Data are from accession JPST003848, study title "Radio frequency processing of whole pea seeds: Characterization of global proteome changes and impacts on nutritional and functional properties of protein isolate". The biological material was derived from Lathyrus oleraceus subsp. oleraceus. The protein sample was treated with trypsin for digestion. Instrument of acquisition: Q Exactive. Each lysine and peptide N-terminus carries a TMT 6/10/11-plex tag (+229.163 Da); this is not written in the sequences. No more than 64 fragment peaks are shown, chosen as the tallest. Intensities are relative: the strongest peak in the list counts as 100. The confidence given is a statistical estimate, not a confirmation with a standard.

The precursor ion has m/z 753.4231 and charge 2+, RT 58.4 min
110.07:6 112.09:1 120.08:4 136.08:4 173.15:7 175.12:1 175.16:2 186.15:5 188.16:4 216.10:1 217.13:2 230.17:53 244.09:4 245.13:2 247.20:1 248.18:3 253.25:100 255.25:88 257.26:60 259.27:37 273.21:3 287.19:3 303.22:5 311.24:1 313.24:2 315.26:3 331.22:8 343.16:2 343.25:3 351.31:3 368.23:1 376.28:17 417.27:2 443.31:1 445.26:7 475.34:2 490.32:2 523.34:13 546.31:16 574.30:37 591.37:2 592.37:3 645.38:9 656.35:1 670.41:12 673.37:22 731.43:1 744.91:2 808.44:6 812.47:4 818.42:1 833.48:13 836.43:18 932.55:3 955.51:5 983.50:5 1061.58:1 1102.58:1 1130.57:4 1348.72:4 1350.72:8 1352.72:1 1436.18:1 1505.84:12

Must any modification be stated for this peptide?
No modification to report.

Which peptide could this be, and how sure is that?
TNEVYFFK
Probability correct: 99%
Runners-up: none

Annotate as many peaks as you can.
120.08 immonium F, 136.08 immonium Y, 230.17 tag ion, 303.22 a1, 331.22 b1, 343.16 int NEV, 376.28 y1, 417.27 a2, 445.26 b2, 523.34 y2, 546.31 a3, 574.30 b3, 645.38 a4, 656.35 b4-17, 670.41 y3, 673.37 b4, 744.91 precursor-17^2, 808.44 a5, 818.42 b5-18, 833.48 y4, 836.43 b5, 932.55 y5, 955.51 a6, 983.50 b6, 1061.58 y6, 1102.58 a7, 1130.57 b7, 1505.84 precursor

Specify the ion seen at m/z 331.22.
Ion: b1. m/z: 331.22. Corresponds to the first residue (T), charge 1+.

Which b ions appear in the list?
b1, b2, b3, b4, b5, b6 and b7.